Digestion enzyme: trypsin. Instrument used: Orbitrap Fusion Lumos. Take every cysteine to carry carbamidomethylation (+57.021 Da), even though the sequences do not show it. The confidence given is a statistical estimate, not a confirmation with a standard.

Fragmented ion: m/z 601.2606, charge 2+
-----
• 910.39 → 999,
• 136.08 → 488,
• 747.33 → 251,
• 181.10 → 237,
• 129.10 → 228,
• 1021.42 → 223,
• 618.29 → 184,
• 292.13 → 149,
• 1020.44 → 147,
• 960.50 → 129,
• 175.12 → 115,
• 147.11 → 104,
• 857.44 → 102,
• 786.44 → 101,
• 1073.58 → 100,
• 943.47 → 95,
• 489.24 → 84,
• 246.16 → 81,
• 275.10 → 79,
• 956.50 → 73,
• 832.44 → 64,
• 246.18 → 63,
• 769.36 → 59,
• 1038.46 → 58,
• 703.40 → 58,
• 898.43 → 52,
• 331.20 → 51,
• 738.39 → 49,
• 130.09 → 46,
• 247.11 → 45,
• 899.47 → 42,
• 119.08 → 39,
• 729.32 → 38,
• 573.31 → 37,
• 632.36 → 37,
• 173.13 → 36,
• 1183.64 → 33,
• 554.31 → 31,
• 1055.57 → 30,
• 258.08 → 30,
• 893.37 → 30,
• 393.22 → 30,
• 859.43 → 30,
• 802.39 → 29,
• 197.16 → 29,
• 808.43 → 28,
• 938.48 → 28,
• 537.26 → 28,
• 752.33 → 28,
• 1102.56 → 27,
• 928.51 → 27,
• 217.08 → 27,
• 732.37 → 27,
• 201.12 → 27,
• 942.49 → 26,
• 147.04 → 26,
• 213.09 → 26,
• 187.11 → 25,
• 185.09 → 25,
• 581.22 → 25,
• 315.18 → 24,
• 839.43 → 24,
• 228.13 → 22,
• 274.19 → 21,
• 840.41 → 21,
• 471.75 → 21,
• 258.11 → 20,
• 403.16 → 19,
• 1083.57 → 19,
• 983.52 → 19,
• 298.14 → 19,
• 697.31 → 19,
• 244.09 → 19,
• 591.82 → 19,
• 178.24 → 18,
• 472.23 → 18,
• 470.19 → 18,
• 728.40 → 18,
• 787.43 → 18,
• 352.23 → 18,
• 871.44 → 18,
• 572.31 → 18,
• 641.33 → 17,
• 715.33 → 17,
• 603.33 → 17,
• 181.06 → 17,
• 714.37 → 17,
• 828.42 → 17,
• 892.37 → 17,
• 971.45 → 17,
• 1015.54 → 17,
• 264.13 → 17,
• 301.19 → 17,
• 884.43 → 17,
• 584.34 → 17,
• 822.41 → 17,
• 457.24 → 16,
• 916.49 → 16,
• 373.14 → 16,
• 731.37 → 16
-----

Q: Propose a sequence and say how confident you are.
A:
1) YQYEENEAR - 99%

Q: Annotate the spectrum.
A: 175.12 -> y1+ +R, 246.16 -> y2+ +A, 489.24 -> y4+ +NE, 618.29 -> y5+ +E, 747.33 -> y6+ +E, 910.39 -> y7+ +Y, 1038.46 -> y8+ +Q, 292.13 -> b2+ +YQ, 729.32 -> y6-H2O+, 892.37 -> y7-H2O+, 893.37 -> y7-NH3+, 1020.44 -> y8-H2O+, 1021.42 -> y8-NH3+, 275.10 -> b2-NH3+, 264.13 -> a2+, 244.09 -> int(EN), 373.14 -> int(EEN), 136.08 -> Imm-Y
Probably co-isolated: KIQEAGTEVVK [z=2] - 147.11 -> y1+, 246.18 -> y2+, 632.36 -> y6+, 703.40 -> y7+, 832.44 -> y8+, 857.44 -> b8+, 956.50 -> b9+, 960.50 -> y9+, 1055.57 -> b10+, 1073.58 -> y10+